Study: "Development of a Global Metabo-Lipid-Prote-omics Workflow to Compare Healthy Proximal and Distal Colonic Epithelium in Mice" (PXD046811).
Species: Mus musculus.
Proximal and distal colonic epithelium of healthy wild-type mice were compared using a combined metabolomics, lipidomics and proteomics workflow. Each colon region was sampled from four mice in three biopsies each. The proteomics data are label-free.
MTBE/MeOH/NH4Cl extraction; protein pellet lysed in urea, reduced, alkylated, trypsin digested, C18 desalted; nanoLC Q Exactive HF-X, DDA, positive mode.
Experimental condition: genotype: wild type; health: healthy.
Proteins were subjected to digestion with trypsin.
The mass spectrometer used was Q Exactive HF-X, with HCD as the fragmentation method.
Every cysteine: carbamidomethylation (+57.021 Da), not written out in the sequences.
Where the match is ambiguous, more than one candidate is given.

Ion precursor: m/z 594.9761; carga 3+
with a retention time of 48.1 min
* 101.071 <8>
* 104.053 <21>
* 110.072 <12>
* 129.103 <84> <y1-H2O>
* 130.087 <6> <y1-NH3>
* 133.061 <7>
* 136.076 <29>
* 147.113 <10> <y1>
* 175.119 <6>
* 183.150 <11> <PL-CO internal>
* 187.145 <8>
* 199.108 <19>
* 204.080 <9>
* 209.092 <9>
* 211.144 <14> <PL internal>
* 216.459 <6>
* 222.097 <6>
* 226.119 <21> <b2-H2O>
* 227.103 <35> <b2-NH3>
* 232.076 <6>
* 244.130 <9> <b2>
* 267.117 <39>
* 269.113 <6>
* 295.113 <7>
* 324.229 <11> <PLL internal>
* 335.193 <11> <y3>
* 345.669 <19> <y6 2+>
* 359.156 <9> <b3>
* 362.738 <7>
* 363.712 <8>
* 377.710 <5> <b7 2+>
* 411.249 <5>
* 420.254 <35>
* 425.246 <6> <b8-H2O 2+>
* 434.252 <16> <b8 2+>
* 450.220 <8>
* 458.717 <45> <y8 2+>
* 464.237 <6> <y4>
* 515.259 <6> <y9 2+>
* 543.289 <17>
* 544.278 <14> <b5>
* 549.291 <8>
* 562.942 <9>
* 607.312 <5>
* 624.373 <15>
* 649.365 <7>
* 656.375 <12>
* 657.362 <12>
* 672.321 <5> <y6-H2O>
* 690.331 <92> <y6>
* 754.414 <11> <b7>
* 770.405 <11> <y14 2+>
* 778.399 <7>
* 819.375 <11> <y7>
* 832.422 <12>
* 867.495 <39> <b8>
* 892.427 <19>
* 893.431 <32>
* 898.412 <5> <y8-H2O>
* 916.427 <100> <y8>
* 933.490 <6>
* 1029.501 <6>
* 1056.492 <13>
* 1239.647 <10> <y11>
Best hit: DKDGKPLLPEPEETSK
Reliability: 0.99
PTMs: none | Chemical formula: C77H127N19O29 | Monoisotopic mass: 1781.9047 Da | Share of listed intensity explained: 59% | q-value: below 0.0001 | Protein match: Calpastatin (Cast, P51125) | Observed mass: 1781.906 Da